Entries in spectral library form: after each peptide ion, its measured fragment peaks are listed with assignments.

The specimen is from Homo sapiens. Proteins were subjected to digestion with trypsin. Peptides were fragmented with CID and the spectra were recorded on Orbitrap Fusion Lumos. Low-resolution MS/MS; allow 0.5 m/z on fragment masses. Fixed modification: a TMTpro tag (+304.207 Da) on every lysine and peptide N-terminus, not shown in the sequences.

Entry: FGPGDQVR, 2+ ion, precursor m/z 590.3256
175.32 33
230.23 27
233.25 27
320.10 30
323.16 27
367.12 32
384.08 84 y_3-H2O
384.93 47
389.51 46
397.97 33
402.09 819 y_3
402.95 55 y_3 iso1
406.12 43
424.18 89 a_1
451.17 40
452.17 354 b_1
453.72 29
491.64 28
499.15 45 y_4-H2O
500.04 30
503.01 33
509.15 192 b_2
519.15 107
520.15 41
531.13 30
533.19 26
540.86 46
544.24 35
554.24 29
558.19 47
559.97 27
567.16 26
568.50 33
569.24 40
572.08 177
573.55 59
578.11 32
581.23 281 parent-H2O++
660.11 26
661.04 37
663.26 38 b_4
671.13 147 y_6
681.32 46
728.18 323 y_7
729.21 26 y_7 iso1
778.23 1000 b_5
779.35 72 b_5 iso1
805.61 25
875.27 66
906.33 161 b_6
947.32 77
950.36 82
1004.22 28
1005.38 179 b_7
1018.32 353
1019.34 466
1020.25 138
1021.25 176
1022.32 248
1023.28 313
1024.35 364
1025.39 226
1047.35 27
1048.26 26
Confidence: secure, 98%

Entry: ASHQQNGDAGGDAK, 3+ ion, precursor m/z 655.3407
333.18 30
336.34 28
376.23 30
428.60 21
429.26 22
434.14 32
451.34 36 y_1
485.62 54
514.13 39
518.17 37
522.27 71 y_2
555.08 25
562.96 61
568.78 25
571.81 177 b_8++
576.03 26
580.10 30
589.07 29
590.43 29
591.28 203
594.35 39
597.74 81
599.02 44
600.08 63
601.13 42
607.20 98 b_9++
608.12 25
609.79 45
610.98 35
614.20 35
618.84 48 y_10++
622.07 81
623.21 1000
623.83 38
626.40 21
627.25 39
630.81 29
635.45 71
637.16 268 y_3
638.04 61 y_3 iso1
641.42 30
643.71 38
645.69 42
646.34 190
649.38 65
664.67 21
673.70 32
676.79 26
682.76 52
694.32 38 y_4
700.40 41
701.11 26
713.15 39
719.52 23
721.63 62
728.39 21 b_4
751.33 71
757.37 22
812.23 27
821.52 44
822.54 65
922.61 22
994.26 28
1149.27 21
Confidence: secure, 99%

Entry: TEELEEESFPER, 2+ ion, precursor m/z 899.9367
384.11 158 y_3-NH3
401.18 115 y_3
406.07 142 b_1
535.19 236 b_2
548.29 131 y_4
635.16 944 y_5
636.16 86
664.16 475 b_3
702.41 55
746.18 75 y_6-H2O
749.39 58 a_4
764.22 411 y_6
765.14 61 y_6 iso1
777.22 262 b_4
778.12 65 b_4 iso1
861.87 52
863.84 57
867.36 108
869.11 149
870.26 78
875.19 67 y_7-H2O
876.68 117
877.76 246
878.75 143
881.30 53
882.33 450
884.90 95
890.89 1000 parent-H2O++
893.32 179 y_7
906.33 266 b_5
1022.34 121 y_8
1035.33 534 b_6
1135.35 345 y_9
1136.40 114 y_9 iso1
1146.42 67 b_7-H2O
1164.39 762 b_7
1233.35 125 b_8-H2O
1246.47 56 y_10-H2O
1251.43 237 b_8
1264.29 230 y_10
1370.55 52 a_9
1380.61 463
1393.50 356 y_11
1396.32 63
1398.59 249 b_9
1494.58 129
1566.60 65
1569.60 249
1620.62 107
1621.68 65
1623.52 87
1624.61 294 b_11
1625.58 82 b_11 iso1
1626.48 70
1637.64 548
1638.61 897
1639.54 429
1640.54 337
1641.54 668
1642.56 667
1643.61 857
1644.57 591
1645.45 83
1669.57 61
Confidence: secure, 99%